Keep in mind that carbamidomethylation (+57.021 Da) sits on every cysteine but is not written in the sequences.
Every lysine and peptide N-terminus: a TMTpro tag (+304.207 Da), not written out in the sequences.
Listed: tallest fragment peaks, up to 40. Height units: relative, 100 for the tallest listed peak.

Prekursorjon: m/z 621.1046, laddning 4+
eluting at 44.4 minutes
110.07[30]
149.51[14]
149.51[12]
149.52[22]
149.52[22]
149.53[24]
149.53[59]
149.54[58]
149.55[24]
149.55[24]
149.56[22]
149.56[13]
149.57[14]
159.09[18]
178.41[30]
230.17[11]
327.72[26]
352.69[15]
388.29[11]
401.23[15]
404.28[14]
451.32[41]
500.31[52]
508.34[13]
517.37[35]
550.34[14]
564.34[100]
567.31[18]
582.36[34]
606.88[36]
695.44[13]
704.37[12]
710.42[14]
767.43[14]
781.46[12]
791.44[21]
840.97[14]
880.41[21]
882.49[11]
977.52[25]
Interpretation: VLHM[Oxidation]VGDKPVFSFQPR (high, 90%)
Elemental formula: C102[13C]14H183N25[15N]4O28S
Explained intensity: 19%
Bonds covered: 6 of 15
Source protein: Serine--tRNA ligase, mitochondrial (SARS2, Q9NP81)
Taxon: Homo sapiens
Precursor neutral mass: 2480.389 Da
Peaks accounted for:
110.07[30] Imm-H
149.51[14] ?
149.51[12] ?
149.52[22] ?
149.52[22] ?
149.53[24] ?
149.53[59] ?
149.54[58] ?
149.55[24] ?
149.55[24] ?
149.56[22] ?
149.56[13] ?
149.57[14] ?
159.09[18] ?
178.41[30] ?
230.17[11] ?
327.72[26] b3++
352.69[15] ?
388.29[11] ?
401.23[15] b4++
404.28[14] b1
451.32[41] ?
500.31[52] ?
508.34[13] ?
517.37[35] b2
550.34[14] ?
564.34[100] ?
567.31[18] ?
582.36[34] ?
606.88[36] ?
695.44[13] ?
704.37[12] ?
710.42[14] ?
767.43[14] ?
781.46[12] ?
791.44[21] y11++
840.97[14] y12++
880.41[21] ?
882.49[11] ?
977.52[25] y8

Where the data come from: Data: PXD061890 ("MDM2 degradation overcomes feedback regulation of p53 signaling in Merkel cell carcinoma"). The sample analysed here came from Homo sapiens. Proteins were subjected to digestion with trypsin. Precursors were fragmented using HCD; instrument: Orbitrap Fusion Lumos.